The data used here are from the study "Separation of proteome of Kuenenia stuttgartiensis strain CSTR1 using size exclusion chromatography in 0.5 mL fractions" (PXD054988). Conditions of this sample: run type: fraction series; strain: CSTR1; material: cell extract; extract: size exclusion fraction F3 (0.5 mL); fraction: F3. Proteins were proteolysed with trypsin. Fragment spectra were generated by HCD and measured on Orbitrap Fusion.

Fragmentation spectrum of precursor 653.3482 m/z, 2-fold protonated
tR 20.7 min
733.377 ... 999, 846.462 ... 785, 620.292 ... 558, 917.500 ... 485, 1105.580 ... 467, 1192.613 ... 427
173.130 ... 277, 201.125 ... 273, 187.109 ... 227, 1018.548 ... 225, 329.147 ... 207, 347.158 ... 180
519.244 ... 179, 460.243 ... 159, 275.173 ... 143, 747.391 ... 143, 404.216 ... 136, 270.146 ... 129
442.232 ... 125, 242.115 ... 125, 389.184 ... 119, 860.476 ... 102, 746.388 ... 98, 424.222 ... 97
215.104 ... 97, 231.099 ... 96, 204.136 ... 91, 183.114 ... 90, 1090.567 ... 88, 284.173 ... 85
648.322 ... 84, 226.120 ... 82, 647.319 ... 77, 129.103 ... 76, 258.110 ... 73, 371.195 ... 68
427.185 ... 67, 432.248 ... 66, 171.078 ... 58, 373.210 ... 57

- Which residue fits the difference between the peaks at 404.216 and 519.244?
  The gap amounts to 115.028; the matching residue is aspartate (D) at residue mass 115.027.

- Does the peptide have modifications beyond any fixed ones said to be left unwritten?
  No.

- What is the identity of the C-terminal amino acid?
  Lysine, symbol K.

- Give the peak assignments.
  204.136  y2 +GK
275.173  y3 +A
404.216  y4 +E
519.244  y5 +D
620.292  y6 +T
733.377  y7 +L
846.462  y8 +I
917.500  y9 +A
1018.548  y10 +T
1105.580  y11 +S
1192.613  y12 +S
201.125  b2 +IS
460.243  b5 +STA
129.103  y1-H2O
187.109  y2-NH3
183.114  b2-H2O
270.146  b3-H2O
371.195  b4-H2O
442.232  b5-H2O
173.130  a2
432.248  a5
258.110  internal-EAG
347.158  internal-SSTA
373.210  internal-STAI

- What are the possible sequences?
  ISSTAILTDEAGK
Chance of being right: 0.99

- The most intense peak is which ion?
  m/z 733.377, ion y7, the last 7 residues (LTDEAGK), charge 1+.

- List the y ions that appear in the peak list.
  y2, y3, y4, y5, y6, y7, y8, y9, y10, y11 and y12.